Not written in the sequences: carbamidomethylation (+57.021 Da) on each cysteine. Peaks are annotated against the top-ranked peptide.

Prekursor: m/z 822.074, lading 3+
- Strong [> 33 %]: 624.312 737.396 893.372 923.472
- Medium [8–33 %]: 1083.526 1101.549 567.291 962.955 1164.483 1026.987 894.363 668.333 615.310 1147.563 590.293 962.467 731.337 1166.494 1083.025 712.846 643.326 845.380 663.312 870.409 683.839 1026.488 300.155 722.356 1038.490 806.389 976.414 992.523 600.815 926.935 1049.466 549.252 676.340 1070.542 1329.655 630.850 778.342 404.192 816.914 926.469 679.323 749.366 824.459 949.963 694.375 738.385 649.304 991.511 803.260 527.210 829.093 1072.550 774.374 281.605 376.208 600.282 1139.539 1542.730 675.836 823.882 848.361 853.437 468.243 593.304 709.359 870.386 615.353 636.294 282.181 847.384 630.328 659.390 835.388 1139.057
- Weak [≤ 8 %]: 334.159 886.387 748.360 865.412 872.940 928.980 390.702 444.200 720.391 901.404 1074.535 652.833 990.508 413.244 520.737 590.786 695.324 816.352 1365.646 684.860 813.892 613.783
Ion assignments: y5 = 567.291 | y6 = 624.312 | y7 = 737.396 | y8 = 923.472 | y9 = 1070.542 | y17(2+) = 1026.488 | y18(2+) = 1083.025 | y18(3+) = 722.356 | y19(2+) = 1147.563 | b3 = 300.155 | b4 = 413.244 | b9 = 992.523 | y18-NH3(2+) = 1074.535 | y19-NH3(2+) = 1139.057 | y17(2+)+i = 1026.987 | y18(2+)+i = 1083.526
Sequence: AVEINSLQHDTWFWLGSSAFR (0.90)
Calculated monoisotopic mass: 2463.1971 Da | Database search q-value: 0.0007 | Order not shown by the fragments: A1-V2, N5-H9, D10-W12, S17-R21

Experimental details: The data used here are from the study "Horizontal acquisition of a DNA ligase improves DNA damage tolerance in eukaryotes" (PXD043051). The biological source of the sample is Adineta vaga. Recorded for this sample: material: whole animal soluble protein extract. The proteins were cleaved with trypsin. Instrument for these spectra: timsTOF Pro.